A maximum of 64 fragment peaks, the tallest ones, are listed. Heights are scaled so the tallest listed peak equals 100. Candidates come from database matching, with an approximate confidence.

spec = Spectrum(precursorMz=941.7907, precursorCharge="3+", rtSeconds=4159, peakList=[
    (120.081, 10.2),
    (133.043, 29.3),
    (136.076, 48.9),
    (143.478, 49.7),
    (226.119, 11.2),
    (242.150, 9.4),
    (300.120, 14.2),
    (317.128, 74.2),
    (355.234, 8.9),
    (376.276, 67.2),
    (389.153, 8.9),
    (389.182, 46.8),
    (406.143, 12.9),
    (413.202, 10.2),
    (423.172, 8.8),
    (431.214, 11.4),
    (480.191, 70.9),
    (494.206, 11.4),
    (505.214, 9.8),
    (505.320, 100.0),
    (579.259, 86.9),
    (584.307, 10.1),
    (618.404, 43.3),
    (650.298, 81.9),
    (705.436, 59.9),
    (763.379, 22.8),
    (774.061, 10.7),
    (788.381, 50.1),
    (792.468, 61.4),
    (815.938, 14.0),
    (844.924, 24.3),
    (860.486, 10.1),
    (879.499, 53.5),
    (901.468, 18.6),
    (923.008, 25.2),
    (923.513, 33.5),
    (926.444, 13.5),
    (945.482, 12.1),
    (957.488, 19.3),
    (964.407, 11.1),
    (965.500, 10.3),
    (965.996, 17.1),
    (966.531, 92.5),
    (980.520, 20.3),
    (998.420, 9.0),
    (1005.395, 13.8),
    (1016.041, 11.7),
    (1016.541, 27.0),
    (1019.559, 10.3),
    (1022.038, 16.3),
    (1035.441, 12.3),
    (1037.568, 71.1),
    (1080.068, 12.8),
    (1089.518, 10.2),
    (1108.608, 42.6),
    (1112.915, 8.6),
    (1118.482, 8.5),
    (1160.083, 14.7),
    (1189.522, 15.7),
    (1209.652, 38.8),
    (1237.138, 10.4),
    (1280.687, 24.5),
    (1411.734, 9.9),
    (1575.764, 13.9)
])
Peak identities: 120.081 = imm. F; 133.043 = imm. C(cam); 136.076 = imm. Y; 406.143 = b3; 505.214 = b4; 860.486 = y7; 923.008 = y16²⁺; 923.513 = y16²⁺ 13C; 980.520 = y17²⁺; 1016.041 = y18²⁺; 1016.541 = y18²⁺ 13C; 1080.068 = y19²⁺; 1160.083 = y20²⁺
Sequences that fit:
#1 (-17.03)-QMYVC(+57.02)QADPINTFAEVLISDLREK | 90%
Mods: cyclisation to pyroglutamate on the N-terminus and carbamidomethylation on C5
Calculated mass: 2822.3619 Da
Precursor mass error: -4.1 ppm
Explained intensity: 15%
Cleavages seen: 7 of 23
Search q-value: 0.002
Precursor neutral mass: 2822.350 Da

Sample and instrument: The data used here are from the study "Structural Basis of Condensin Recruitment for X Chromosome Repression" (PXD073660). The analysed material came from Caenorhabditis elegans. Sample conditions: treatment: BS3 cross-linking; dose: 0.5 mM BS3; extract: in-gel trypsin digest of cross-linked bands. The sample was digested using trypsin. Data were collected on Orbitrap Ascend.